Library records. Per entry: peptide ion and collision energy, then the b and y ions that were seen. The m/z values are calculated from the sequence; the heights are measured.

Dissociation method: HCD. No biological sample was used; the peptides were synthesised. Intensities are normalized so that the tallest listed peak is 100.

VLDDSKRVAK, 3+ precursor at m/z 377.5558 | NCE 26
147.113: 9 (y1)
213.160: 5 (b2)
218.150: 3 (y2)
344.727: 20 (y6++)
402.240: 28 (y7++)
459.754: 82 (y8++)
473.319: 5 (y4)
516.296: 100 (y9++)
601.414: 3 (y5)
688.446: 6 (y6)
918.500: 3 (y8)

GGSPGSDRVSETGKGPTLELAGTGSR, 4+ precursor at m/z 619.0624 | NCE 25
115.050: 1 (b2)
175.119: 1 (y1)
202.082: 17 (b3)
210.614: 2 (y4++)
262.151: 1 (y2)
274.643: 3 (y6++)
319.172: 13 (y3)
331.185: 10 (y7++)
395.706: 2 (y8++)
407.196: 1 (b9++)
420.220: 13 (y4)
477.242: 100 (y5)
548.279: 61 (y6)
561.948: 3 (b18+++)
565.757: 1 (b12++)
579.809: 1 (y12++)
604.962: 14 (b19+++)
639.345: 2 (y19+++)
642.657: 3 (b20+++)
661.363: 18 (y7)
666.336: 2 (b21+++)
672.367: 2 (y14++)
677.687: 1 (y20+++)
685.343: 1 (b22+++)
706.698: 8 (y21+++)
722.891: 3 (y15++)
725.705: 27 (y22+++)
758.056: 93 (y23+++)
785.876: 3 (b17++)
787.066: 4 (y24+++)
787.413: 5 (y16++)
790.405: 5 (y8)
813.385: 1 (b9)
830.929: 2 (y17++)
842.418: 10 (b18++)
906.940: 59 (b19++)
963.482: 16 (b20++)
999.000: 1 (b21++)
1027.511: 2 (b22++)
1029.460: 2 (b11)

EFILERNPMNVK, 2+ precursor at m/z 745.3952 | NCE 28
147.113: 100 (y1)
246.181: 50 (y2)
277.118: 100 (b2)
902.473: 50 (b7)
1130.566: 100 (b9)
1244.609: 100 (b10)
1343.678: 50 (b11)

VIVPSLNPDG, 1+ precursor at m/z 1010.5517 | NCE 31
213.160: 35 (b2)
288.119: 65 (y3)
312.228: 13 (b3)
402.162: 32 (y4)
496.313: 3 (b5)
609.397: 10 (b6)
699.331: 100 (y7)
723.440: 10 (b7)
798.399: 15 (y8)

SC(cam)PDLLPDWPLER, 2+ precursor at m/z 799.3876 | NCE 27
175.119: 3 (y1)
248.070: 17 (b2)
456.732: 1 (y7++)
460.150: 2 (b4)
514.298: 5 (y4)
573.234: 10 (b5)
675.856: 29 (y11++)
686.318: 10 (b6)
700.378: 20 (y5)
755.872: 1 (y12++)
815.405: 2 (y6)
912.457: 100 (y7)
1025.542: 20 (y8)
1138.625: 5 (y9)
1253.652: 3 (y10)
1350.705: 30 (y11)

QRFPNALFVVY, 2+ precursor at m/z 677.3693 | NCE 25
182.081: 11 (y1)
281.150: 38 (y2)
285.167: 2 (b2)
357.688: 3 (b6++)
380.218: 4 (y3)
414.230: 19 (b7++)
432.235: 2 (b3)
487.764: 100 (b8++)
527.286: 3 (y4)
529.288: 6 (b4)
537.298: 94 (b9++)
586.832: 19 (b10++)
643.331: 2 (b5)
714.368: 7 (b6)
827.452: 29 (b7)
974.521: 49 (b8)
1073.589: 59 (b9)
1172.657: 6 (b10)